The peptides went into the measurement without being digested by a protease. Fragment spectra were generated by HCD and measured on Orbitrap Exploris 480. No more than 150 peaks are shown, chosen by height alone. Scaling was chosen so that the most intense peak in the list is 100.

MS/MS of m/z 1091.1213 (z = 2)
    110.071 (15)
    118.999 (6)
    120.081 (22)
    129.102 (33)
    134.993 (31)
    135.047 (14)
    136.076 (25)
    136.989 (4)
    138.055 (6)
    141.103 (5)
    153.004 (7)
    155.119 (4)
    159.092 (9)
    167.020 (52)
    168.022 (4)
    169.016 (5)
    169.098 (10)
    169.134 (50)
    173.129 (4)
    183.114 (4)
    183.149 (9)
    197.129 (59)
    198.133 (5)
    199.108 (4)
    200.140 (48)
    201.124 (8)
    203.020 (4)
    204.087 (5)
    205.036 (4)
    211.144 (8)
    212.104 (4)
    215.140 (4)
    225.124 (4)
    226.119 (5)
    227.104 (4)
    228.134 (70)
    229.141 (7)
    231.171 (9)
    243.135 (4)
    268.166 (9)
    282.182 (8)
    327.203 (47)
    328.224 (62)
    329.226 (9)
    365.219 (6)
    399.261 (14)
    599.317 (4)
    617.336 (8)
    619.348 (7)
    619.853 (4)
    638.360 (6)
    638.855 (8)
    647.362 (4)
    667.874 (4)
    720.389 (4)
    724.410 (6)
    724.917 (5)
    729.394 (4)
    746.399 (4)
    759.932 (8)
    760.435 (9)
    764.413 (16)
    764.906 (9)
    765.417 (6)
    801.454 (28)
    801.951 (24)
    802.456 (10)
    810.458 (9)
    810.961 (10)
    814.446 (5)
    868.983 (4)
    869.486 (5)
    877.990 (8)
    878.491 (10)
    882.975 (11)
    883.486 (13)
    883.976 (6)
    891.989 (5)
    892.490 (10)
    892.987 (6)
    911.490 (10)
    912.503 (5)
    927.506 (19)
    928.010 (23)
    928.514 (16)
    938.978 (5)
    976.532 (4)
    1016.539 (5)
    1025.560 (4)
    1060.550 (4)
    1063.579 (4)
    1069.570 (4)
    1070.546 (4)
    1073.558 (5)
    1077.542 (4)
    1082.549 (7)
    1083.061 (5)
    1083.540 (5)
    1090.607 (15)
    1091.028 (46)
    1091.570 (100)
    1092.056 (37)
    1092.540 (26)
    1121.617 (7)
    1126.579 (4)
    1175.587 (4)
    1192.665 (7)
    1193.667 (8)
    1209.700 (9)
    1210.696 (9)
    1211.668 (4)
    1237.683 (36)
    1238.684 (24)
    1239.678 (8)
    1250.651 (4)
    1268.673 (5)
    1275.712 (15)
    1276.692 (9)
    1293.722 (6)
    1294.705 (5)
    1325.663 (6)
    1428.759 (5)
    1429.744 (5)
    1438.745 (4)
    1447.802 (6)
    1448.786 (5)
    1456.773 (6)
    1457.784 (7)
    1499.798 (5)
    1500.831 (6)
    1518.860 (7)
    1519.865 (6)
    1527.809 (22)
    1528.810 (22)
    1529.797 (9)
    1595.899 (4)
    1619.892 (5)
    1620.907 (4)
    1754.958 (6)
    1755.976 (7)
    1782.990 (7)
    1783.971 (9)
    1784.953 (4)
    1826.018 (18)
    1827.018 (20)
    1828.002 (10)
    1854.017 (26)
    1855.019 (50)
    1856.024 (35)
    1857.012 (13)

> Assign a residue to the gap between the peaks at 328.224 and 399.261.
The step is 71.037; alanine (A) has residue mass 71.037 and matches it.

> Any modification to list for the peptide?
No modification to report.

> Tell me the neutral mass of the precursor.
2180.228 Da. Working: subtract the proton mass 1.00728 from the m/z, then multiply by 2.

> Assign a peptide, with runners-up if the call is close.
NLVPYPRIHFPLATYAPVI [good, 90%]

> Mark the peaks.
[(110.071, "immonium H"), (120.081, "immonium F"), (136.076, "immonium Y"), (141.103, "internal AP-CO"), (169.098, "internal AP"), (169.134, "internal VP-CO"), (183.149, "internal PL-CO"), (197.129, "internal VP"), (198.133, "internal VP 13C"), (200.140, "a2"), (211.144, "internal PL"), (228.134, "b2"), (231.171, "y2"), (268.166, "internal APV"), (282.182, "internal PLA"), (327.203, "b3"), (328.224, "y3"), (329.226, "y3 13C"), (399.261, "y4"), (619.348, "b10++"), (619.853, "b10++ 13C"), (667.874, "b11++"), (724.410, "b12++"), (724.917, "b12++ 13C"), (759.932, "b13++"), (760.435, "b13++ 13C"), (801.454, "b14-H2O++"), (801.951, "b14-H2O++ 13C"), (802.456, "b14-H2O++ 13C2"), (810.458, "b14++"), (810.961, "b14++ 13C"), (882.975, "b15-H2O++"), (891.989, "b15++"), (892.490, "b15++ 13C"), (892.987, "b15++ 13C2"), (927.506, "b16++"), (928.010, "b16++ 13C"), (928.514, "b16++ 13C2"), (1025.560, "b18++"), (1237.683, "b10"), (1238.684, "b10 13C"), (1239.678, "b10 13C2"), (1518.860, "b13"), (1519.865, "b13 13C"), (1619.892, "b14"), (1620.907, "b14 13C"), (1826.018, "a16"), (1827.018, "a16 13C"), (1854.017, "b16"), (1855.019, "y16"), (1856.024, "y16 13C"), (1857.012, "y16 13C2")]

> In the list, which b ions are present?
b2, b3, b10, b11, b12, b13, b14, b15, b16 and b18.

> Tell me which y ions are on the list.
y2, y3, y4 and y16.

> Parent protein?
Tubulin alpha-1A chain (TUBA1A, Q71U36, Homo sapiens), residues 258 to 276 (other genes whose proteins hold it: 5).